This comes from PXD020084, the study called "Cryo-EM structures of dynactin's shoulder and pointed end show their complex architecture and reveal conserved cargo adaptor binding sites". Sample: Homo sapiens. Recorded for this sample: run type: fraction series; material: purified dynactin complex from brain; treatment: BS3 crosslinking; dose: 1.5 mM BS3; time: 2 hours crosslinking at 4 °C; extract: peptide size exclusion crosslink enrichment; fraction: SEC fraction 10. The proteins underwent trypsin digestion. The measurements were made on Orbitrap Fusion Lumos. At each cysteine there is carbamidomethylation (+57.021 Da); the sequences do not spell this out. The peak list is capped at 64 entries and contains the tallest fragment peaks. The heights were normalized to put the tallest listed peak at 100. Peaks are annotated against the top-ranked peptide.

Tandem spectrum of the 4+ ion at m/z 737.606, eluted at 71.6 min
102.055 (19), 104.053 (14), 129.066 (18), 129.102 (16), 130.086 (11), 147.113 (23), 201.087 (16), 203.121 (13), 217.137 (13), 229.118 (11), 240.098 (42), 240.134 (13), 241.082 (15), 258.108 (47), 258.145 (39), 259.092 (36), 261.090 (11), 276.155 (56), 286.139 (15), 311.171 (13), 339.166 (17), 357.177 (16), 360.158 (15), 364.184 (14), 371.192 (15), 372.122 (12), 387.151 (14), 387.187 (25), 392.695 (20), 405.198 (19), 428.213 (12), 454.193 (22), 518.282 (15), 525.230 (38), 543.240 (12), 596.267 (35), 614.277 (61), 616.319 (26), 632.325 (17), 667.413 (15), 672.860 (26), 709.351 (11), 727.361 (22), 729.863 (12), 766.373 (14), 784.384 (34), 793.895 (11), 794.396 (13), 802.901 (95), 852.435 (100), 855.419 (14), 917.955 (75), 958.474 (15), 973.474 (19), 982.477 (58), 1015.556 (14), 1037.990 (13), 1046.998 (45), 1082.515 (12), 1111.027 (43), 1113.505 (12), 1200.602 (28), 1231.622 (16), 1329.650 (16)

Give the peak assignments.
102.055 is a1, 104.053 is imm M, 129.066 is int. GA, 129.102 is y1-H2O, 130.086 is y1-NH3, 147.113 is y1, 201.087 is int. AE, 229.118 is int. VE, 240.098 is b2-H2O, 241.082 is b2-NH3, 258.108 is b2, 258.145 is y2-H2O, 259.092 is int. EE, 261.090 is int. EM, 276.155 is y2, 286.139 is int. VDA, 339.166 is b3-H2O, 357.177 is b3, 360.158 is int. EMV, 371.192 is int. DAAL, 387.151 is int. GAEE, 387.187 is y3-H2O, 405.198 is y3, 454.193 is b4-H2O, 518.282 is y4, 525.230 is b5-H2O, 543.240 is b5, 596.267 is b6-H2O, 614.277 is b6, 616.319 is y10 2+, 632.325 is y5, 672.860 is y11 2+, 709.351 is b7-H2O, 727.361 is b7, 729.863 is y12-NH3 2+, 766.373 is b8-H2O, 784.384 is b8, 793.895 is y13-H2O 2+, 794.396 is y13-H2O 2+ isotope, 802.901 is y13 2+, 852.435 is y14 2+, 855.419 is b9, 917.955 is y15 2+, 973.474 is y16-H2O 2+, 982.477 is y16 2+, 1015.556 is y8, 1037.990 is y17-H2O 2+, 1046.998 is y17 2+, 1082.515 is y18 2+, 1111.027 is y19 2+, 1113.505 is b11, 1231.622 is y10

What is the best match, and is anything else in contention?
* EQVDAALGAEEMVEMLTDRNLNLEEK (secure, 99%)